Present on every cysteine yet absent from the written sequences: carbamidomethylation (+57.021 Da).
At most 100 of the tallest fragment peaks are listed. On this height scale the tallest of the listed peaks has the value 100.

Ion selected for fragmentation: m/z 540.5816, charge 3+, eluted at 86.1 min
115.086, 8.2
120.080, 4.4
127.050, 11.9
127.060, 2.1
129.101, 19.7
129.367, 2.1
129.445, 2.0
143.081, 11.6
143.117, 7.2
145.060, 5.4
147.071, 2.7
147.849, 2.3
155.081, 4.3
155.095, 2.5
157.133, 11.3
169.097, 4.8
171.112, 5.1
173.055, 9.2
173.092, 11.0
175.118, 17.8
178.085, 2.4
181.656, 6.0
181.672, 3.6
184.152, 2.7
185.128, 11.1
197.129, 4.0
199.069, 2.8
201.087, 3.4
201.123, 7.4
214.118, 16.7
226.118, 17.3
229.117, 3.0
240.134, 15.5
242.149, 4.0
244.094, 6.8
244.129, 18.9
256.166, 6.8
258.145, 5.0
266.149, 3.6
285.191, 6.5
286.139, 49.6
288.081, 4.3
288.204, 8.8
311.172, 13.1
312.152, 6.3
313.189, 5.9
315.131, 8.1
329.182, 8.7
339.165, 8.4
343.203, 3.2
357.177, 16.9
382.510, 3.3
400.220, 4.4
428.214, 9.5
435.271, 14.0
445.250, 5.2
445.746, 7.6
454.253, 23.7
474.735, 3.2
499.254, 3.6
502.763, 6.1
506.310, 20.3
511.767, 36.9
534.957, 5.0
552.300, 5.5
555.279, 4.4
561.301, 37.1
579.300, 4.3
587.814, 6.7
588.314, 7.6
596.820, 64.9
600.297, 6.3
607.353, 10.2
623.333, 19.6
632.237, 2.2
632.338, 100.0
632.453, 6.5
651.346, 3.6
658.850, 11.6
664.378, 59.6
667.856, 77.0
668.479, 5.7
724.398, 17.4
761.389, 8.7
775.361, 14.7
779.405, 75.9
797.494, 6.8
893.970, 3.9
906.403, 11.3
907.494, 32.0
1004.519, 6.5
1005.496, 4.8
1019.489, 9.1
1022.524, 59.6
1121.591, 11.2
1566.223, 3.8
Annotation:
ion	m/z
y1 +R	175.118
y4 +GWH	555.279
y6 +GY	775.361
y7 +M	906.403
y8 +L	1019.489
b2 +AE	201.087
a2	173.092
Assignment: AEDDGILMGYGWHR, probability 0.90
Precursor mass error: +1.9 ppm
Bonds covered: 6 of 13
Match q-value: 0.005
From protein: Carotenoid cleavage oxygenase (Rv0654, P9WPR5)
Location: 449-462
Observed mass: 1618.723 Da
Further peaks fit a co-eluting peptide: GDLAAAVDKDGTAFLR/3 at m/z 540.62, with b2 173.055, b3 286.139, y2 288.204, b4 357.177, b5 428.214, y3 435.271, b6 499.254, y4 506.310, y5 607.353, y6 664.378, y7 779.405, y8 907.494, y9 1022.524, y10 1121.591

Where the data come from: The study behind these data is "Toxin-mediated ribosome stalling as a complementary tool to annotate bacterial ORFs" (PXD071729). This one is from Mycobacterium tuberculosis H37Rv. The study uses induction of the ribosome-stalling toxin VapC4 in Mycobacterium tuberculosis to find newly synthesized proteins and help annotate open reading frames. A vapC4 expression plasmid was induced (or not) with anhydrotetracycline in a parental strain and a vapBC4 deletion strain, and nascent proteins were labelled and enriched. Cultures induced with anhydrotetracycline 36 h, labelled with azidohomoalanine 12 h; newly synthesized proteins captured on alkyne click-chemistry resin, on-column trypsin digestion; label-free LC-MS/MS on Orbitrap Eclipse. Digestion of the proteins employed trypsin. The data come from Orbitrap Eclipse.